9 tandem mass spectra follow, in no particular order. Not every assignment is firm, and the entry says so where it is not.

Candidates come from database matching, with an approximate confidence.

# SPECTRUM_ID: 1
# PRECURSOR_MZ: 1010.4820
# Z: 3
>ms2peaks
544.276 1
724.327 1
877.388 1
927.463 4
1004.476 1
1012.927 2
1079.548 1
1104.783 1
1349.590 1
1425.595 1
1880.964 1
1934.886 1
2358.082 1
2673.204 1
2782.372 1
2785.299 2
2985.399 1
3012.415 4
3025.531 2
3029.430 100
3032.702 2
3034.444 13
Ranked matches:
  MLLADQGQSWKEEVVTVETWQEGSLK + a calcium ion in place of two protons (+37.947 Da) (site open), tentative, 40%
  something else, tentative, 60%
Fragment assignments:
544.276,b5
877.388,y15-H2O++
1004.476,prec-H2O+++
1425.595,b12
1934.886,b17-H2O
2358.082,y20
2785.299,y24
3029.430,prec

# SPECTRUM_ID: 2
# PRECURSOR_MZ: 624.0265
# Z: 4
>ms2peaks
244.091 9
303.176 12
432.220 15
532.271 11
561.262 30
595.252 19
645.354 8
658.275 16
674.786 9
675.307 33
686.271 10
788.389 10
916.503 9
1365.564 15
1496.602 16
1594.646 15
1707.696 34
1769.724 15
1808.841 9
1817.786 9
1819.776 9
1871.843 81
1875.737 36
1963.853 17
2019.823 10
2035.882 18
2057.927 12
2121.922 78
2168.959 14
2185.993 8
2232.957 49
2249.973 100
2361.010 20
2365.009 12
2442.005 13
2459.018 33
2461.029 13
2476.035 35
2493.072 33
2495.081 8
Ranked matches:
  DQQSAFYEILNM(ox)PNLNEEQR plus a potassium ion in place of a proton (+37.956 Da), site not determined, tentative, 40%
  something else, tentative, 60%
Fragment assignments:
244.091,b2
303.176,y2
432.220,y3
561.262,y4
658.275,y5-NH3
675.307,y5
788.389,y6
1963.853,y15
2057.927,y17-CH4SO
2121.922,y17
2185.993,y18-CH4SO
2232.957,y18-NH3
2249.973,y18
2361.010,y19-NH3
2493.072,prec

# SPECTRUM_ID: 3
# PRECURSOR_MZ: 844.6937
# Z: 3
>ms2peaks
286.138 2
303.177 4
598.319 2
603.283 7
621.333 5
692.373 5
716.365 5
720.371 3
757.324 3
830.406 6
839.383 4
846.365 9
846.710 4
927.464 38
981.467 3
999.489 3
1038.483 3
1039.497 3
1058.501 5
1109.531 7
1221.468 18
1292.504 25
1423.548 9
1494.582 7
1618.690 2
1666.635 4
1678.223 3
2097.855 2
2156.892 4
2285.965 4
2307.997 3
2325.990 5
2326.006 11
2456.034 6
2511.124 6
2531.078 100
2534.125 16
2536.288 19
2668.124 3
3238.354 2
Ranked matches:
  IMQSSSEVGYDAMAGDFVNMVEK + an aluminium ion in place of three protons (+23.958 Da) (site open), tentative, 40%
  something else, tentative, 60%
Fragment assignments:
603.283,y5-NH3
981.467,y8
1038.483,y9
1109.531,y10
1221.468,b11
1292.504,b12
1423.548,b13
1494.582,b14
1666.635,b16

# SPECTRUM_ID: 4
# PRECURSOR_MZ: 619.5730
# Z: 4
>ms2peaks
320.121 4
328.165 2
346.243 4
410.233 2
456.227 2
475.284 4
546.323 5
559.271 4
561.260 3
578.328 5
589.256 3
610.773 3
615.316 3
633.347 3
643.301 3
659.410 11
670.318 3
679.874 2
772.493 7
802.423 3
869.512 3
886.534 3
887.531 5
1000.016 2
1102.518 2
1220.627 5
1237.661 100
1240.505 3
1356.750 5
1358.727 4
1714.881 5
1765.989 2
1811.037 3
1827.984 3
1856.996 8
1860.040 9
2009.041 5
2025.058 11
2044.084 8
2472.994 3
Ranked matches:
  N(deam)GFIQSLKDDPSQSANLLAEAKK, confident, 98%
Fragment assignments:
320.121,b3
346.243,y3
475.284,y4
546.323,y5
561.260,b5
578.328,y11-NH3++
615.316,prec-NH3++++
643.301,b12-H2O++
659.410,y6
772.493,y7
869.512,y8-NH3
886.534,y8
1102.518,b10-NH3
1356.750,y13
1714.881,y16
1827.984,y17
2025.058,y19-H2O

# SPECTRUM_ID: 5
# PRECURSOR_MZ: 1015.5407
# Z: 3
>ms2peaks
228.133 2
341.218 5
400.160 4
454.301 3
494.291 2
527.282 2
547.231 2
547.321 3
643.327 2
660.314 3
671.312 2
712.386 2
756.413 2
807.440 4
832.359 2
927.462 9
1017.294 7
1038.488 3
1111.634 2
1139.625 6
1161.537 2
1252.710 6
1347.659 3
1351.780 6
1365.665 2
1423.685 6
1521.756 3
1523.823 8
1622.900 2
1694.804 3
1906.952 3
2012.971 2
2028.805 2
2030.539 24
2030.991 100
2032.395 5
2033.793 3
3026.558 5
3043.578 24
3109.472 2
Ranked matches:
  NIILEEGKEILVGDVGQTVDDPYAT(-h2o)FVK, doubtful, 20%
  NIILEEGKEILVGDVGQT(-h2o)VDDPYATFVK, doubtful, 10%
  something else, leaning, 70%
Too few site-determining ions to place the modification firmly.
Fragment assignments, assuming the first:
228.133,b2
341.218,b3
454.301,b4
547.321,y5
712.386,b6
807.440,y7
1111.634,a10
1139.625,b10
1252.710,b11
1347.659,y12-H2O
1351.780,b12
1365.665,y12
1521.756,y14
1523.823,b14
1622.900,b15

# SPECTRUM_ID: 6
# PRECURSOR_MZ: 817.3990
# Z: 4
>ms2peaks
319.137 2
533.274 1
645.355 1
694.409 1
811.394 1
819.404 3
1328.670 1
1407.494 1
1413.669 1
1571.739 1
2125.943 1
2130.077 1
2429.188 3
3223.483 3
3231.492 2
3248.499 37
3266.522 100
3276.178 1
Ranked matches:
  QQTQHAVEGDC(cam)DIHVLKQDGQFSVLFTK, carrying a potassium ion in place of a proton (+37.956 Da) at an undetermined site, tentative, 40%
  something else, tentative, 60%
Fragment assignments:
694.409,y6
1407.494,b12
2125.943,b18
3266.522,prec

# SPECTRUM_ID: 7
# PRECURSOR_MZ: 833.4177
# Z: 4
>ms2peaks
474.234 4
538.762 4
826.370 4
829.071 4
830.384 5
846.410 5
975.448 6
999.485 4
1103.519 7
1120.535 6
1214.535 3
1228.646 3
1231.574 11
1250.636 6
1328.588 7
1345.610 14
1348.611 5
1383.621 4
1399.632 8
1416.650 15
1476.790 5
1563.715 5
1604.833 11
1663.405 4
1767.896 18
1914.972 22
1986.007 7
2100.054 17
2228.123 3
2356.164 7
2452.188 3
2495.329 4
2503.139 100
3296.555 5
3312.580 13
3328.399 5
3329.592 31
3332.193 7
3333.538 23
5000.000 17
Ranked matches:
  ADNKFNK(fo)EQQNAFYEILHLPNLNEEQR, doubtful, 30%
  ADNK(fo)FNKEQQNAFYEILHLPNLNEEQR, doubtful, 5%
  something else, leaning, 65%
Too few site-determining ions to place the modification firmly.
Fragment assignments, assuming the first:
829.071,y20+++
846.410,b7
975.448,b8
999.485,y8
1103.519,b9
1214.535,b10-NH3
1231.574,b10
1328.588,b11-NH3
1345.610,b11
1399.632,b12-NH3
1416.650,b12
1563.715,b13
1604.833,y13
1767.896,y14
1914.972,y15
1986.007,y16
2100.054,y17
2228.123,y18
2356.164,y19

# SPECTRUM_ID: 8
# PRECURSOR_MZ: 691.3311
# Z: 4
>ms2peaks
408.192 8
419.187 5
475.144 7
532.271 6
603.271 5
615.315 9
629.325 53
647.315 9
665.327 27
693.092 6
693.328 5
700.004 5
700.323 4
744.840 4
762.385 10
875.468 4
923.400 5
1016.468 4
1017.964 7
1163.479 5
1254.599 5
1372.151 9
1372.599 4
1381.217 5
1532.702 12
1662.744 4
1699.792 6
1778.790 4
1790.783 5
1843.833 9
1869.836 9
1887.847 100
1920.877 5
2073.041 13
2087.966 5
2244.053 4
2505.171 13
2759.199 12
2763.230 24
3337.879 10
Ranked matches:
  EKPYFPIPEEYTFIQNVPLEDR and a calcium ion in place of two protons (+37.947 Da), position not fixed by the fragments, tentative, 40%
  something else, tentative, 60%
Fragment assignments:
408.192,PYF internal
419.187,y3
532.271,y4
629.325,y5
647.315,b5-H2O
665.327,b5
762.385,b6
875.468,b7
1017.964,b16++
1790.783,y14
1869.836,y15-H2O
1887.847,y15
1920.877,b15
2505.171,y20

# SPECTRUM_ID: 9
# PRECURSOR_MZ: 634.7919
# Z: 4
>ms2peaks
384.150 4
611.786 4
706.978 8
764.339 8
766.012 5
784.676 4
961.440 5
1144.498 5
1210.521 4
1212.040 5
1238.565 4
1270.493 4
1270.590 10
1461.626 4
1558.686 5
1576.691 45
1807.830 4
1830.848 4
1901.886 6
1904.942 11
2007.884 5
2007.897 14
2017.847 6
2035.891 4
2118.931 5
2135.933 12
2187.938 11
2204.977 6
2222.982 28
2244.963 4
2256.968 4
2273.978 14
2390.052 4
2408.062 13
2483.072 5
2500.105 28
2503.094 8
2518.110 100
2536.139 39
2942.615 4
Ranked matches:
  QGGASQSDKTPEELFHPLGADSQV, carrying a potassium ion in place of a proton (+37.956 Da) at an undetermined site, tentative, 40%
  something else, tentative, 60%
Fragment assignments:
384.150,b5-NH3
764.339,b22+++
1461.626,y13-H2O
1558.686,b15-NH3
1576.691,y14
2007.897,y18
2118.931,y19-NH3
2135.933,y19
2204.977,y20-H2O
2222.982,y20
2273.978,b22-NH3
2390.052,y23-H2O
2408.062,y23

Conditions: The sample originates from Homo sapiens. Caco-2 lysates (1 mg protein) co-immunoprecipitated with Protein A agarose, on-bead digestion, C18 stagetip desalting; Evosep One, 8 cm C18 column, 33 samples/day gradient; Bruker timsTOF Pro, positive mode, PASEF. Enzymatic digestion was performed using trypsin. Note that fragments of known charge are reported as if singly charged.